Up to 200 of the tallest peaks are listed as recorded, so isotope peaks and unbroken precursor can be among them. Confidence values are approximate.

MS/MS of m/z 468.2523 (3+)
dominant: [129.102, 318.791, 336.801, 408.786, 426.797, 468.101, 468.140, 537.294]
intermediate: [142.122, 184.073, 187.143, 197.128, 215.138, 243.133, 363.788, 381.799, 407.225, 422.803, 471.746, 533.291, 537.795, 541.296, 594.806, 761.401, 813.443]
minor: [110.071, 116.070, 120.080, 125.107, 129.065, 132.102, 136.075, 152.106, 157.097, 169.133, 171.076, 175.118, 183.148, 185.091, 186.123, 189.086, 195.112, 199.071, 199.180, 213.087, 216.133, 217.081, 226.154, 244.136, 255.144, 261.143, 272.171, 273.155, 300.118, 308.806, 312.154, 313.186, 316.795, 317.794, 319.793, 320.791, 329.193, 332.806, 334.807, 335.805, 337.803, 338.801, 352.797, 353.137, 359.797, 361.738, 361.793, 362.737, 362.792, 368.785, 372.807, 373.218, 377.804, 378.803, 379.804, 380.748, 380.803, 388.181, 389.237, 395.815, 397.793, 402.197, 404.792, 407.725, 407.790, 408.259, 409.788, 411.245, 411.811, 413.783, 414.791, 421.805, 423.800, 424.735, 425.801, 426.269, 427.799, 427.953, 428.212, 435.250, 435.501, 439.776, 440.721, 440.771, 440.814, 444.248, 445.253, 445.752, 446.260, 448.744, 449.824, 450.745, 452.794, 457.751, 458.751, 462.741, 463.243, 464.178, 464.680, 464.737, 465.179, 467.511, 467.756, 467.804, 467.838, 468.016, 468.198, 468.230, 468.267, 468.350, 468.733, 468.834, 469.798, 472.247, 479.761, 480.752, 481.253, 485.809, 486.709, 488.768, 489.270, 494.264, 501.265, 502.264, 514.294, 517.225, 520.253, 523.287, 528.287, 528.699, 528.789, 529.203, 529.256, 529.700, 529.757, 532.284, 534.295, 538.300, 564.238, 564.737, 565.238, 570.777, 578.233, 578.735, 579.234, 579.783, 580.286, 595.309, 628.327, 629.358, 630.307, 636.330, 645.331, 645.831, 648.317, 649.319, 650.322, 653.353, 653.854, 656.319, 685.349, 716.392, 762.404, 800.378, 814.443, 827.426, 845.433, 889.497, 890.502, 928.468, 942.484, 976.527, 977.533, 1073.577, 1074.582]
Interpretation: LTDPSKLDSGKEL (confidence 0.99)
PTMs: none; Molecular formula: C60H103N15O23; Monoisotopic mass: 1401.7351 Da; Precursor mass error: -0.0 ppm; Explained intensity: 28%; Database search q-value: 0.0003; Precursor neutral mass: 1401.735 Da; Order not fixed by the main ion series: S9-G10
Peaks accounted for: 132.102 [y1], 261.143 [y2], 389.237 [y3], 533.291 [y5], 648.317 [y6], 761.401 [y7], 889.497 [y8], 445.253 [y8^2+], 976.527 [y9], 488.768 [y9^2+], 1073.577 [y10], 537.294 [y10^2+], 594.806 [y11^2+], 645.331 [y12^2+], 215.138 [b2], 636.330 [b12^2+], 243.133 [y2-H2O], 630.307 [y6-H2O], 479.761 [y9-H2O^2+], 528.287 [y10-H2O^2+], 197.128 [b2-H2O], 312.154 [b3-H2O], 187.143 [a2], 255.144 [internal SGK-H2O], 273.155 [internal SGK], 300.118 [internal DPS], 313.186 [internal PSK], 388.181 [internal DSGK], 402.197 [internal SGKE], 426.269 [internal PSKL], 428.212 [internal DPSK], 541.296 [internal PSKLD], 628.327 [internal PSKLDS], 244.136 [y2-H2O iso1], 445.752 [y8^2+ iso1], 489.270 [y9^2+ iso1], 528.789 [y10-H2O^2+ iso1], 534.295 [y5 iso1], 537.795 [y10^2+ iso1], 538.300 [y10^2+ iso2], 595.309 [y11^2+ iso1], 645.831 [y12^2+ iso1], 649.319 [y6 iso1], 762.404 [y7 iso1], 890.502 [y8 iso1], 977.533 [y9 iso1], 1074.582 [y10 iso1]

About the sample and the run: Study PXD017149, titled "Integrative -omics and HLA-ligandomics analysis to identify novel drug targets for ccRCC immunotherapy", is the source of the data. The sample was obtained from Homo sapiens. Sample details: material: tumor tissue; clinical group: clear cell renal cell carcinoma; extract: HLA class II peptides (Tü39 and L243 immunoprecipitation). The analysis was done without digesting the sample with a protease. Which instrument and fragmentation? LTQ Orbitrap and HCD.